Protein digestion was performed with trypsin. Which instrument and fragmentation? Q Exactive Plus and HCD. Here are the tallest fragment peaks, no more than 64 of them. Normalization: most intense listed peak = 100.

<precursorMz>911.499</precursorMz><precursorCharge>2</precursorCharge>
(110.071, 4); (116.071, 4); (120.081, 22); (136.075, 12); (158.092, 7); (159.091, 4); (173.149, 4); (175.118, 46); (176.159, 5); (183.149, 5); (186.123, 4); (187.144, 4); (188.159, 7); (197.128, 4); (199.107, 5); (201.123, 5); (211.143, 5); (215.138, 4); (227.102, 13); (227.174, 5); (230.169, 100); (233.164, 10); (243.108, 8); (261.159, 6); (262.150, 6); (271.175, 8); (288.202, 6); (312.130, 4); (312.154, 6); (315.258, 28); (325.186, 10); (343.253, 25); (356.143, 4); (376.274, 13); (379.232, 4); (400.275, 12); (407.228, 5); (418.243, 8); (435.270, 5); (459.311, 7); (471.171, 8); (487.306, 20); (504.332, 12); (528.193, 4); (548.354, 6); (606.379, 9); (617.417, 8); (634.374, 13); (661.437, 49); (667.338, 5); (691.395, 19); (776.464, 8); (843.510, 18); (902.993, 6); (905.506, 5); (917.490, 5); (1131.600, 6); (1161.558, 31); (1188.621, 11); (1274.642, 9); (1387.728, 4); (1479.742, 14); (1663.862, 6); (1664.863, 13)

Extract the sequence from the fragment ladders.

Charge 2+ and m/z 911.499 put the neutral mass of the precursor at 1820.983 Da.

y fragments, read from the C-terminus, starting with one water and one proton (19.018):
y1 175.118: +156.100 = R
y2 288.202: +113.084 = L/I
y3 435.270: +147.068 = F
y4 548.354: +113.084 = L/I
y5 661.437: +113.083 = L/I
y6 776.464: +115.027 = D
y7 905.506: +129.042 = E
y9 1131.600: +226.094 = a gap that fits E + P (order open)
y10 1188.621: +57.021 = G
y(n) 1479.742: +291.121 = a gap that fits Q + Y (order open)
What remains between the final y ion and the whole peptide (MH+)? 342.25 = L/I with the terminal +229.16

The b ladder begins at 1.007 (a proton) and is read from the N-terminus:
b1 343.253: +342.246 = L/I with the terminal +229.16
b2 400.275: +57.022 = G
b3 487.306: +87.031 = S
b4 634.374: +147.068 = F
b5 691.395: +57.021 = G
b7 917.490: +226.095 = a gap that fits E + P (order open)
b9 1161.558: +244.068 = a gap that fits D + E (order open)
b10 1274.642: +113.084 = L/I
b11 1387.728: +113.086 = L/I
From the final b ion to the whole peptide (MH+ minus water): 416.25 = an unresolved gap

Reading, N- to C-terminus: [TMT6plex]-LGSFG(226.095 Da)EDLLFLR (unresolved stretches are given as masses). Read L as L or I.

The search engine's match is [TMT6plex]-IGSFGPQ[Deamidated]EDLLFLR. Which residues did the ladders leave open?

PQ[Deamidated] weighs 226.095, for the gap of 226.095.
Its calculated mass is 1820.988 Da, and the precursor gives 1820.983.

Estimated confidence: 98%
Fragment assignments: 230.169 tag ion; 661.437 y5+; 175.118 y1+; 1161.558 b9+; 315.258 a1+; 343.253 b1+; 120.081 immonium F; 487.306 b3+; 691.395 b5+; 1479.742 y13+; 634.374 b4+; 227.102 int. PQ[Deamidated]; 400.275 b2+; 1188.621 y10+; 233.164 int. LF-CO; 1274.642 b10+; 606.379 a4+; 271.175 y2-NH3+; 776.464 y6+; 418.243 y3-NH3+; 471.171 int. PQ[Deamidated]ED; 459.311 a3+; 158.092 y1-NH3+; 1131.600 y9+; 261.159 int. LF; 288.202 y2+; 548.354 y4+; 917.490 b7+; 905.506 y7+; 199.107 int. PQ[Deamidated]-CO; 227.174 int. LL; 435.270 y3+; 356.143 int. PQ[Deamidated]E; 1387.728 b11+